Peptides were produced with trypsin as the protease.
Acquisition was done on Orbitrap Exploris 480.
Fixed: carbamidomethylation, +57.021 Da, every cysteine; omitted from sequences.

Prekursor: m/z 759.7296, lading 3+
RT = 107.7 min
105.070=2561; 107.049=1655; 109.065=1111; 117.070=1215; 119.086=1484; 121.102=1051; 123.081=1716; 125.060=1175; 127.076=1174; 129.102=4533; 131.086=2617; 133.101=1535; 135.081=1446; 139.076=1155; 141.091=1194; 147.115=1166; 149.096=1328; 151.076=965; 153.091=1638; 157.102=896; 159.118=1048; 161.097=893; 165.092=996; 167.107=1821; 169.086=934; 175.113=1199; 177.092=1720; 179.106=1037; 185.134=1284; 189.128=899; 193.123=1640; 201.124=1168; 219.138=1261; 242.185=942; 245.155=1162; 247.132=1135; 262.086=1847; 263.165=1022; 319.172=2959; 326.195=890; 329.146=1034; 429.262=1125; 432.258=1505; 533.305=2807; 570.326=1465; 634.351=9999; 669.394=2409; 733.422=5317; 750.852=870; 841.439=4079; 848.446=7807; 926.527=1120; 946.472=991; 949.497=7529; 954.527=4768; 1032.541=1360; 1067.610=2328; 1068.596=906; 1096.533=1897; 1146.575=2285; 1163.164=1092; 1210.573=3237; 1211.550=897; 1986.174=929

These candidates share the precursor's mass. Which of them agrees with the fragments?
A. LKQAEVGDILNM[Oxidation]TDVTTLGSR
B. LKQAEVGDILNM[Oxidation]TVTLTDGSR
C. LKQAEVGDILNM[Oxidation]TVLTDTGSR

Candidate A, LKQAEVGDILNM[Oxidation]TDVTTLGSR. Looking at matched b and y ions, we get 15 for A, 11 for B and 11 for C.

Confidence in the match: 99%
Annotation: 201.124: internal-VT, 242.185: b(2), 262.086: internal-NM[Oxidation], 319.172: y(3), 326.195: b(6)-18^2, 329.146: internal-QAE, 432.258: y(4), 533.305: y(5), 570.326: b(5), 634.351: y(6), 669.394: b(6), 733.422: y(7), 841.439: b(8), 848.446: y(8), 926.527: a(9), 949.497: y(9), 954.527: b(9), 1067.610: b(10), 1096.533: y(10), 1146.575: y(11)-64, 1210.573: y(11)